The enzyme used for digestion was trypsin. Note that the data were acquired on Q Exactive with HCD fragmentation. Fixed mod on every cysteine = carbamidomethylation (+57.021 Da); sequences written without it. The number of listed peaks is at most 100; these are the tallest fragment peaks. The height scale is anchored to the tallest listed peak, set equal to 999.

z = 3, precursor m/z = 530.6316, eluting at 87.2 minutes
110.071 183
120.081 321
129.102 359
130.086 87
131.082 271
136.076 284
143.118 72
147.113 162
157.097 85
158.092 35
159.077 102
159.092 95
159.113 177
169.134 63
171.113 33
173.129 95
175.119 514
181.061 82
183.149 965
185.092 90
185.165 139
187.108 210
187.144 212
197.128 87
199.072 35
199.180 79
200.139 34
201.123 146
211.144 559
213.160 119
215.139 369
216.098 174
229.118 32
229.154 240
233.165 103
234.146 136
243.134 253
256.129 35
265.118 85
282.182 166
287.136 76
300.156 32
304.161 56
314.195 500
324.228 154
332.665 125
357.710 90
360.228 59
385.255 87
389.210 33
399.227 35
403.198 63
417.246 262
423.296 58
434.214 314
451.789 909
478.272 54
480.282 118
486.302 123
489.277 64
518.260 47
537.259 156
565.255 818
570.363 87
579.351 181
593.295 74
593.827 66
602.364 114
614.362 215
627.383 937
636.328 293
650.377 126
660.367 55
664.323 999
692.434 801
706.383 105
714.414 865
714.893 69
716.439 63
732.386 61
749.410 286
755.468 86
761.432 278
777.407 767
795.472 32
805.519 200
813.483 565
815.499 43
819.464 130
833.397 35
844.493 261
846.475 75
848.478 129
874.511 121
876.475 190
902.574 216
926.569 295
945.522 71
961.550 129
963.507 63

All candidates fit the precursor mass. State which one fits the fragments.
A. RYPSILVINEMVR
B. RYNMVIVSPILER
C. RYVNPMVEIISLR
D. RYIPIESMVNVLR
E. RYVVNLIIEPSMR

B, peptide RYNMVIVSPILER. Count the b and y ions that match: 1 for A, 17 for B, 1 for C, 1 for D and 2 for E.

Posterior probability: 99%
Peaks accounted for: 136.076 -> Y immonium, 158.092 -> y1-NH3, 175.119 -> y1, 287.136 -> y2-NH3, 304.161 -> y2, 314.195 -> y5(2+), 324.228 -> int(PIL), 332.665 -> b5(2+), 357.710 -> y6(2+), 389.210 -> b6(2+), 417.246 -> y3, 434.214 -> b3, 537.259 -> a4, 565.255 -> b4, 627.383 -> y5, 636.328 -> a5, 664.323 -> b5, 714.414 -> y6, 749.410 -> a6, 777.407 -> b6, 795.472 -> y7-H2O, 813.483 -> y7, 848.478 -> a7, 876.475 -> b7, 926.569 -> y8, 963.507 -> b8